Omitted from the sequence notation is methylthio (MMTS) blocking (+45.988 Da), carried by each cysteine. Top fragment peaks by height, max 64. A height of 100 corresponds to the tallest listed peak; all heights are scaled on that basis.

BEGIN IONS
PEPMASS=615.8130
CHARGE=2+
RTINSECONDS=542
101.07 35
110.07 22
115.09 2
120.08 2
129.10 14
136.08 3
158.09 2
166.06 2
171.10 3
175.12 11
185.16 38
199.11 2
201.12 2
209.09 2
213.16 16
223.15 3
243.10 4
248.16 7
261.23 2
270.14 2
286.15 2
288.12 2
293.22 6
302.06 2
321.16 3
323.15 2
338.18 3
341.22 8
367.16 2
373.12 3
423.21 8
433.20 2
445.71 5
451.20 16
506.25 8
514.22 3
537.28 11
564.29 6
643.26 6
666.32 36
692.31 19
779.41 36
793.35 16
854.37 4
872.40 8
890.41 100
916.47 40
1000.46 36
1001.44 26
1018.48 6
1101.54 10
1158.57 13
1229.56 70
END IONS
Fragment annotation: Imm-Q (101.07) | y1-H2O (129.10) | a2 (185.16) | int(PT) (199.11) | b2 (213.16) | y2 (248.16) | int(TGE) (288.12) | b3 (341.22) | y8²⁺ (445.71) | y4 (506.25) | int(PTGEE) (514.22) | int(PTGEEE) (643.26) | y6 (692.31) | y7 (793.35) | y8-H2O (872.40) | y8 (890.41) | y9-H2O (1000.46) | y9-NH3 (1001.44) | y9 (1018.48)
Suggested sequence: VIQPTGEEETK - 99%
PTMs: none; Formula: C52H87N13O21; Calculated monoisotopic mass: 1229.6139 Da; Precursor mass error: -2.0 ppm; Share of listed intensity explained: 51%; Bonds covered: 6 of 10; Neutral mass: 1229.611 Da; Stretches of unproven order: V1-I2, G6-E7, T10-K11

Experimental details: The sample was sourced from Acipenser baerii. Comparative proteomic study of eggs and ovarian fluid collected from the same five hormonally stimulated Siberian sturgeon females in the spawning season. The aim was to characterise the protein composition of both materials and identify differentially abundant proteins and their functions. Digestion: trypsin. Instrument = Orbitrap Exploris 480.